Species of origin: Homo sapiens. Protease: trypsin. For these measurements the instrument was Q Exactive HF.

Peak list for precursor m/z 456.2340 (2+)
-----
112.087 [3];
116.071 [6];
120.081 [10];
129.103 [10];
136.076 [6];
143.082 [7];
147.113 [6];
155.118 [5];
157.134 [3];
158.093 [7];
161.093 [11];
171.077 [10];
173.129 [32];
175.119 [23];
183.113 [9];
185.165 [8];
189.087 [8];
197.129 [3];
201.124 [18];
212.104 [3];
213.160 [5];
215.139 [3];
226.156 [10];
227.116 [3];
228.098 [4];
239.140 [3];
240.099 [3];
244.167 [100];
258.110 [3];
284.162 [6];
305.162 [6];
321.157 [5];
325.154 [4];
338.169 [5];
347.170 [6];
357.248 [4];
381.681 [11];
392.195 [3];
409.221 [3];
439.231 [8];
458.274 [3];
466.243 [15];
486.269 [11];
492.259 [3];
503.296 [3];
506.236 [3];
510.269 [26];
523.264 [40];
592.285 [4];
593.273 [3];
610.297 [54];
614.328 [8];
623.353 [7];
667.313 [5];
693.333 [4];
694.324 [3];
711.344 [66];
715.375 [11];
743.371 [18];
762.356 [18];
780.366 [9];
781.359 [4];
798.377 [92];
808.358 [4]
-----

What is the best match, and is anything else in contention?
ISNEHSPK, 0.95

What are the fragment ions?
{"129.10": "y1-H2O", "147.11": "y1", "173.13": "a2", "183.11": "b2-H2O", "201.12": "b2", "226.16": "y2-H2O", "244.17": "y2", "347.17": "y6-H2O++", "693.33": "y6-H2O", "694.32": "y6-NH3", "711.34": "y6", "780.37": "y7-H2O", "798.38": "y7"}

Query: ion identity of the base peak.
The signal at m/z 244.167 is annotated y2: the last 2 residues (PK), charge 1+.

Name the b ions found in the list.
b2.

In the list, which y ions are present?
y1, y2, y6 and y7.